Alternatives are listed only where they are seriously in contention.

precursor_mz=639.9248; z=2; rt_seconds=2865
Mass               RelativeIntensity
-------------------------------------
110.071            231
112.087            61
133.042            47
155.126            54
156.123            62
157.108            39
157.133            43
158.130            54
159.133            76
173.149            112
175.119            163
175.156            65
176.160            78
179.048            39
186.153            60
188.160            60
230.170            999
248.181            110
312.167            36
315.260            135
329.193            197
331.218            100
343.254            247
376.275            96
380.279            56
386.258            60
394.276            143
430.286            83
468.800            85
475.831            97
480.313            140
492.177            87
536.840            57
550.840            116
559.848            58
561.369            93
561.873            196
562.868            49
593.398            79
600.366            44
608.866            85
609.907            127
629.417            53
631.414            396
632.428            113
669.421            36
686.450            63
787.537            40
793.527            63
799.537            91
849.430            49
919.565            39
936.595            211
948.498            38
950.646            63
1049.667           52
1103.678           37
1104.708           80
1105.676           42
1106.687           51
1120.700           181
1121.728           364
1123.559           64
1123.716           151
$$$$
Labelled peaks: 175.119 -> y1 | 329.193 -> y3 | 686.450 -> y4 | 799.537 -> y5 | 936.595 -> y6 | 468.800 -> y6^2 | 343.254 -> b1 | 480.313 -> b2 | 593.398 -> b3 | 950.646 -> b4 | 475.831 -> b4^2 | 157.108 -> y1-18 | 312.167 -> y3-17 | 669.421 -> y4-17 | 919.565 -> y6-17 | 315.260 -> a1 | 631.414 -> p-17^2 | 110.071 -> immonium H | 112.087 -> immonium R-17 | 230.170 -> tag ion
Assignment: (tmt)-LHLK(tmt)PGR
Chance of being right: 0.98
Monoisotopic mass: 1277.8338 Da; Precursor error: +1.0 ppm; Share of listed intensity explained: 48%; Bond coverage: 5 of 6; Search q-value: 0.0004; Species: Bos taurus; Measured neutral mass: 1277.835 Da; Residues whose order the peaks leave open: P5-G6

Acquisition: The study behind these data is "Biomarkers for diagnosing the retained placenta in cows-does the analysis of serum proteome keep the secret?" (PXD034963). The sample was obtained from Bos taurus. Enzymatic digestion was performed using trypsin. The instrument in this experiment was Q Exactive.